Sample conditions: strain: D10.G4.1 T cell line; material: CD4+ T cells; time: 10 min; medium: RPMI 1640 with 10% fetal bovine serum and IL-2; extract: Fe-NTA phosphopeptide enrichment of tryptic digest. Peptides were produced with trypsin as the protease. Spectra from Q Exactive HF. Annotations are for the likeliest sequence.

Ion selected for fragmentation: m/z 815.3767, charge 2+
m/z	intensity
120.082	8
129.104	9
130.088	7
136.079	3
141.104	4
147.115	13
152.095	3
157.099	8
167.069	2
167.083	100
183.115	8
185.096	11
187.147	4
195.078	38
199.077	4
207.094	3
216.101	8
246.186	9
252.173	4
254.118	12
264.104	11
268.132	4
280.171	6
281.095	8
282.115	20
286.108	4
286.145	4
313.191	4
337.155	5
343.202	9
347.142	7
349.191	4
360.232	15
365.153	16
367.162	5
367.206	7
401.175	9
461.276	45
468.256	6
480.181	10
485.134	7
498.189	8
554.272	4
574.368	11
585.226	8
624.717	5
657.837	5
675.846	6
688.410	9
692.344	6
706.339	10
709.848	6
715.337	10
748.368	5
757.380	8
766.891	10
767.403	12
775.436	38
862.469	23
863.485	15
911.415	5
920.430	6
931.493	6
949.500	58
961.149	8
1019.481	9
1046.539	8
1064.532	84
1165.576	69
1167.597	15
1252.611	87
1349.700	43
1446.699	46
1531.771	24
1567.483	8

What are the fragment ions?
y1-H2O+ (129.10); y1-NH3+ (130.09); y1+ (147.12); internal PS-CO (157.10); internal PS-H2O (167.08); b2-H3PO4+ (183.12); internal PS (185.10); internal TN (216.10); y2+ (246.19); b3-H3PO4+ (280.17); b2+ (281.10); y3-NH3+ (343.20); y3+ (360.23); b4-H3PO4+ (367.21); y4+ (461.28); y5+ (574.37); y6+ (688.41); y14-H3PO4++ (709.85); y7+ (775.44); y8+ (862.47); y9-H2O+ (931.49); y9+ (949.50); y10+ (1064.53); y11+ (1165.58); y12+ (1252.61)

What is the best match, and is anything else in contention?
#1 LS[+79.9663]PSTDSSSNLTNVK - 99%

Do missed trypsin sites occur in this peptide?
None present.